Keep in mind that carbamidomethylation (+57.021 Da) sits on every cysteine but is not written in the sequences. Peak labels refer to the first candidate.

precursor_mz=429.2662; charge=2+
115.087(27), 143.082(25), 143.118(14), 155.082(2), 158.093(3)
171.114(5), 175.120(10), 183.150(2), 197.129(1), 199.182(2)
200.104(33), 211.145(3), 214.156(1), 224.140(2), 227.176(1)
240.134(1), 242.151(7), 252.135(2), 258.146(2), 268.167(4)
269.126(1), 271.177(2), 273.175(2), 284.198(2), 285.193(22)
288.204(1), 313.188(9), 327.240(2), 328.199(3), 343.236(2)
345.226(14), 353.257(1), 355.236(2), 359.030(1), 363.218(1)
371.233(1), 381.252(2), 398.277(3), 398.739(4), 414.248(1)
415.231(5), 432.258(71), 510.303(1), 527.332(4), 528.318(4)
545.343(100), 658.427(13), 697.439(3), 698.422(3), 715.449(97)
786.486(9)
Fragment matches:
175.12	y(1) +R
288.20	y(2) +L
345.23	y(3) +G
432.26	y(4) +S
545.34	y(5) +L
273.18	y(5)^2
658.43	y(6) +L
715.45	y(7) +G
786.49	y(8) +A
143.08	b(2) +AA
200.10	b(3) +G
313.19	b(4) +L
158.09	y(1)-NH3
271.18	y(2)-NH3
328.20	y(3)-NH3
414.25	y(4)-H2O
415.23	y(4)-NH3
527.33	y(5)-H2O
528.32	y(5)-NH3
697.44	y(7)-H2O
698.42	y(7)-NH3
115.09	a(2)
285.19	a(4)
143.12	internal-GL-CO
171.11	internal-GL
199.18	internal-LL-CO
227.18	internal-LL
240.13	internal-LSG-H2O
242.15	internal-AGL
258.15	internal-LSG
284.20	internal-GLL
355.24	internal-AGLL
371.23	internal-GLLS
Best match: AAGLLSGLR - 99%
Mods: none
Elemental formula: C37H68N12O11
Monoisotopic mass: 856.5131 Da
Share of listed intensity explained: 94%
Protein: Neuropeptide B (NPB, Q8NG41)
Order taken from the database: none

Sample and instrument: Sample origin: Homo sapiens. Digestion was done with trypsin. Dissociation method: HCD.